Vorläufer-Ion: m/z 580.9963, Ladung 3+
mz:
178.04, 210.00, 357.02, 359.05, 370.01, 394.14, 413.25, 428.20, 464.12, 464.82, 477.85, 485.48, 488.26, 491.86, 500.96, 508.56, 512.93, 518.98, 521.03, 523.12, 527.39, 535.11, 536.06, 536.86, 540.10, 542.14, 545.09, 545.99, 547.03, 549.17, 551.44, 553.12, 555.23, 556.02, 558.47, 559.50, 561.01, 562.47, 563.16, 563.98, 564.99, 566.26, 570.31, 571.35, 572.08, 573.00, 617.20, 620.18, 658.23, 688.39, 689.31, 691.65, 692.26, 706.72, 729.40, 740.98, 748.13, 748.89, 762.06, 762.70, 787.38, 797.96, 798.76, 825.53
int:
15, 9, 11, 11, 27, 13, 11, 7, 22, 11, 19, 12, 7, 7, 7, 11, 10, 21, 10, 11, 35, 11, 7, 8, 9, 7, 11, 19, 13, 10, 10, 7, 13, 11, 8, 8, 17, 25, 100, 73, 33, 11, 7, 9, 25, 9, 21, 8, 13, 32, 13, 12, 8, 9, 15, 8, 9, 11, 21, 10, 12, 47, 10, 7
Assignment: AKAEAAIAVEVAEEIVK (high, 99%)
Precursor error: +0.1 ppm; Explained intensity: 33%; Backbone bonds with an ion: 9 of 16
Identified fragments: 359.05 -> y3, 413.25 -> b9++, 477.85 -> b10++, 488.26 -> y4, 508.56 -> y9++, 527.39 -> b11++, 542.14 -> b6, 563.16 -> b12++, 617.20 -> y5, 688.39 -> y6, 689.31 -> y6 M+1, 787.38 -> y7, 797.96 -> b16++, 825.53 -> b9

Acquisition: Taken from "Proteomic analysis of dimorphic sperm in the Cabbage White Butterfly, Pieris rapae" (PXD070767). This one is from Pieris rapae rapae. Sample conditions: health: wild-caught adult male. Digestion of the proteins employed trypsin. Note that the data were acquired on Orbitrap Fusion Lumos with CID fragmentation. Low-resolution MS/MS; allow 0.5 m/z on fragment masses.